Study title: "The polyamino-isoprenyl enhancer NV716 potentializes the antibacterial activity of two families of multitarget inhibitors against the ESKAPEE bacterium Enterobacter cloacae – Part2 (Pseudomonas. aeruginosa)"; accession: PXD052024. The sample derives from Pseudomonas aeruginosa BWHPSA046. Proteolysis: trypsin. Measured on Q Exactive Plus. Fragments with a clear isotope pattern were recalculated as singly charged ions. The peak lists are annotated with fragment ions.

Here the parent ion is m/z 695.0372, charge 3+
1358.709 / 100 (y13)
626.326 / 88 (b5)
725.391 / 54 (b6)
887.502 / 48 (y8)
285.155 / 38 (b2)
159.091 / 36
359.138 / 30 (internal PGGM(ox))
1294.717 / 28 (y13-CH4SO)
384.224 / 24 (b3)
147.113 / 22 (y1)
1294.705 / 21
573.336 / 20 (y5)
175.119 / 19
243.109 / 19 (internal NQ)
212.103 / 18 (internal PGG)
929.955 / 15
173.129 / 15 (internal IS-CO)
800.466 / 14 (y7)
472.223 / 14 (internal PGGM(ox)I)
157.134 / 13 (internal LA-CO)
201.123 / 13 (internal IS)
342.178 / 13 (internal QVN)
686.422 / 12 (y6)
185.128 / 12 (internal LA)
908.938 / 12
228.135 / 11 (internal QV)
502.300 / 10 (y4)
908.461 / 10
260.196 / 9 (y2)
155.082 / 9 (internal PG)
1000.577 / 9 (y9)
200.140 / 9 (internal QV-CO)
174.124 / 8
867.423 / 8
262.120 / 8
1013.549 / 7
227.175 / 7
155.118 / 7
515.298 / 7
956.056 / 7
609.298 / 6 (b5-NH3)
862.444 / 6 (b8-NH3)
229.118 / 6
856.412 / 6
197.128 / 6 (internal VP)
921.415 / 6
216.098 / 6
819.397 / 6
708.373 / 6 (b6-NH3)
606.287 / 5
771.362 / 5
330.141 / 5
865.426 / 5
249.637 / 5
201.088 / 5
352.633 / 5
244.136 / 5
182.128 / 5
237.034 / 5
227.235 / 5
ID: (cam)-VQVNQVPGGM(ox)ISNLANQLK - tentative, 55% or (cam)-VQVNQVP(ox)GGMISNLANQLK - doubtful, 15% or anything else - doubtful, 30%
The site of the modification is ambiguous.
Neutral mass: 2082.090 Da